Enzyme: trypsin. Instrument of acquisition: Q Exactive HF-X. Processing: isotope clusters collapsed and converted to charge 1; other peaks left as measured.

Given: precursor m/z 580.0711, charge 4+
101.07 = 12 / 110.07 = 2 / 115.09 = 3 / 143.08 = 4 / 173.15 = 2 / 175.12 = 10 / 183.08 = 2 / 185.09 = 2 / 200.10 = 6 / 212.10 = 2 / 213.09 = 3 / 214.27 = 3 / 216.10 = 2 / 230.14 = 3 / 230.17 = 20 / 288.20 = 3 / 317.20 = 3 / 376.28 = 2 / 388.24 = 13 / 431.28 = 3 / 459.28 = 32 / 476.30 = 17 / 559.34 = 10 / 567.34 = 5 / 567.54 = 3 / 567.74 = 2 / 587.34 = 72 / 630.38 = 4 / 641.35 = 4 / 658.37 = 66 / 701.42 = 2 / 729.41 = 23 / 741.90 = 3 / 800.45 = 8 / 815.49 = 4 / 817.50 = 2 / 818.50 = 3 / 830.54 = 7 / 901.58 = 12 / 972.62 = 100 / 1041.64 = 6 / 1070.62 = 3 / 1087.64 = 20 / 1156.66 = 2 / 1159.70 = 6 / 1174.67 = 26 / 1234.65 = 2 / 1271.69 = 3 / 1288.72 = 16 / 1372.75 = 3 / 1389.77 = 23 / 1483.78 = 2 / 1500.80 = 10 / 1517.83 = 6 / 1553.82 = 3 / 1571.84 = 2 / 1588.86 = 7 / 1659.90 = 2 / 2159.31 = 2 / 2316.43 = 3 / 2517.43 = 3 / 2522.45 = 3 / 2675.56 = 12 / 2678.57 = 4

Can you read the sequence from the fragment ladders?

For the precursor at m/z 580.0711 in charge state 4+, the neutral mass is 2316.255 Da.

Starting from water plus a proton (19.018), the y series reads from the C-terminus:
y1 175.12: +156.10 = R
y2 288.20: +113.08 = L/I
y(n) 830.54: +542.34 = an unassigned stretch
y(n) 901.58: +71.04 = A
y(n) 972.62: +71.04 = A
y(n) 1087.64: +115.02 = possibly D
y(n) 1174.67: +87.03 = S
y(n) 1288.72: +114.05 = N
y(n) 1389.77: +101.05 = T
y(n) 1517.83: +128.06 = Q
y(n) 1588.86: +71.03 = A
y(n) 1659.90: +71.04 = A
From the final y ion to the full peptide (MH+): 657.36 = an unassigned stretch

Series: b; read from: N-terminus; start: a proton (1.007):
b1 317.20: +316.19 = S with the terminal +229.16
b2 388.24: +71.04 = A
b3 459.28: +71.04 = A
b4 587.34: +128.06 = Q
b5 658.37: +71.03 = A
b6 729.41: +71.04 = A
b7 800.45: +71.04 = A

Putting the steps together: [TMT6plex]-SAAQAAAQTNS(115.02 Da)AA(542.34 Da)LR. This is not a full sequence. L = Leu or Ile.

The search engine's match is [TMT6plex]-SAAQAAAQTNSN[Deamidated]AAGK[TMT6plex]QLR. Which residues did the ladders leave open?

115.02: N[Deamidated], 115.027 by calculation
542.34: GK[TMT6plex]Q, 542.338 by calculation
Whole peptide: calculated 2316.255 Da, measured 2316.255.

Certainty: near certain, 99%
Fragment annotation:
* 101.07 = imm(Q)
* 115.09 = int(AA-CO)
* 143.08 = int(AA)
* 175.12 = y1
* 200.10 = int(AQ)
* 216.10 = int(TN)
* 230.17 = cleaved tag
* 288.20 = y2
* 317.20 = b1
* 388.24 = b2
* 431.28 = a3
* 459.28 = b3
* 559.34 = a4
* 587.34 = b4
* 630.38 = a5
* 641.35 = b5-NH3
* 658.37 = b5
* 701.42 = a6
* 729.41 = b6
* 800.45 = b7
* 830.54 = y5
* 901.58 = y6
* 972.62 = y7
* 1070.62 = y8-NH3
* 1087.64 = y8
* 1156.66 = y9-H2O
* 1174.67 = y9
* 1271.69 = y10-NH3
* 1288.72 = y10
* 1372.75 = y11-NH3
* 1389.77 = y11
* 1500.80 = y12-NH3
* 1517.83 = y12
* 1571.84 = y13-NH3
* 1588.86 = y13
* 1659.90 = y14